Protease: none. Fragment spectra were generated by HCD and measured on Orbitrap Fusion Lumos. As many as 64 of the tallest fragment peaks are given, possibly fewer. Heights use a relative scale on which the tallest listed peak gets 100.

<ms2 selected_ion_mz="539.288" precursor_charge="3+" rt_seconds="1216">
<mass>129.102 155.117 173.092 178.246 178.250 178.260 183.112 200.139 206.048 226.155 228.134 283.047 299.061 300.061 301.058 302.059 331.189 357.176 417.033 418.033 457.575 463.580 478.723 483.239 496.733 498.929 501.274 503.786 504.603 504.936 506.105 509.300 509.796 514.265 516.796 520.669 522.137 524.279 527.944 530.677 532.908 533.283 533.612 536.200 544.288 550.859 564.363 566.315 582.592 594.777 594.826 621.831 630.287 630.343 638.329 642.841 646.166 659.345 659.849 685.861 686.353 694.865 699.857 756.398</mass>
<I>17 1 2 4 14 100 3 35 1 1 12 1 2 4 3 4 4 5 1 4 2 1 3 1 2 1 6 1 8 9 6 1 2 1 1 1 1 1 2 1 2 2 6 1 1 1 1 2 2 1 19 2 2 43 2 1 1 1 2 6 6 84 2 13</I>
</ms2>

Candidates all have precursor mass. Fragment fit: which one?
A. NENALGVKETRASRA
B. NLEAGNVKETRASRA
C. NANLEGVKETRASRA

B, namely NLEAGNVKETRASRA. Tally of matched b and y ions: 3 for A, 9 for B and 3 for C.

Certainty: secure, 99%
What each peak is: 200.139 -> a(2); 228.134 -> b(2); 331.189 -> y(6)++; 357.176 -> b(3); 463.580 -> y(13)+++; 501.274 -> y(14)+++; 509.300 -> y(9)++; 533.283 -> p-H2O+++; 533.612 -> p-NH3+++; 566.315 -> y(10)++; 594.826 -> y(11)++; 621.831 -> y(12)-NH3++; 630.343 -> y(12)++; 685.861 -> b(13)++; 686.353 -> y(13)-NH3++; 694.865 -> y(13)++